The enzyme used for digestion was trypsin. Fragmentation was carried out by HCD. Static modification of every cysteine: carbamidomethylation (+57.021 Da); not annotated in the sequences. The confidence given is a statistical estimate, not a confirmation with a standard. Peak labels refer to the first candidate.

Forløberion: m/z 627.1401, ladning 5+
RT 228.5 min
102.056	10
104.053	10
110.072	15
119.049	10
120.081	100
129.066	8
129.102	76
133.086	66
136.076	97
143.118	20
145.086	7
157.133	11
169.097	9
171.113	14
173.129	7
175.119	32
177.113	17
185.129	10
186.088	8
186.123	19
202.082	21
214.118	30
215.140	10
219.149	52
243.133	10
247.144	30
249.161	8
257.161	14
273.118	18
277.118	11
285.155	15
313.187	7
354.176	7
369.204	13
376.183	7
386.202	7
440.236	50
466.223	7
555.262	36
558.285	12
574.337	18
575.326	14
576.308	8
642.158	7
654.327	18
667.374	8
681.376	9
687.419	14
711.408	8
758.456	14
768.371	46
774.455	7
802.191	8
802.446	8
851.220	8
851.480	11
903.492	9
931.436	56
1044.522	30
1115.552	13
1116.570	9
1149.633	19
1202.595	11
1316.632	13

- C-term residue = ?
  Arginine (R).

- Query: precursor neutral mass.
  M = (m/z − 1.00728) × 5 = 3130.664 Da.

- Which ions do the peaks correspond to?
  - immonium E, 102.06
- immonium H, 110.07
- immonium F, 120.08
- internal AG, 129.07
- immonium Y, 136.08
- internal IG-28, 143.12
- internal LA-28, 157.13
- internal IG, 171.11
- y1, 175.12
- internal LA, 185.13
- internal AGG, 186.09
- internal GK, 186.12
- internal NS, 202.08
- internal VN, 214.12
- a2, 219.15
- b2, 247.14
- internal NSA, 273.12
- internal FE, 277.12
- internal VAGG, 285.16
- internal VVN, 313.19
- y3, 369.20
- b3, 376.18
- internal NSAL, 386.20
- y4, 440.24
- y8^2+, 466.22
- y5, 555.26
- y10^2+, 558.29
- b11^2+, 575.33
- b5, 576.31
- y6, 654.33
- b13^2+, 667.37
- y7, 768.37
- y8, 931.44
- y9, 1044.52
- y10, 1115.55
- b11, 1149.63
- y11, 1202.60
- y12, 1316.63

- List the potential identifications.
  * VFESIGKFGLALAVAGGVVNSALYNVDAGHR - 99%

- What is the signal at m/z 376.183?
  Peak m/z 376.183 -> b3: the first 3 residues (VFE), charge 1+.

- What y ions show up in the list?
  y1, y3, y4, y5, y6, y7, y8, y9, y10, y11 and y12.

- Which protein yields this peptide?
  Prohibitin 1 (PHB1, P35232), residues 5 to 35.

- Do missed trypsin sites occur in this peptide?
  Yes, 1: after K7.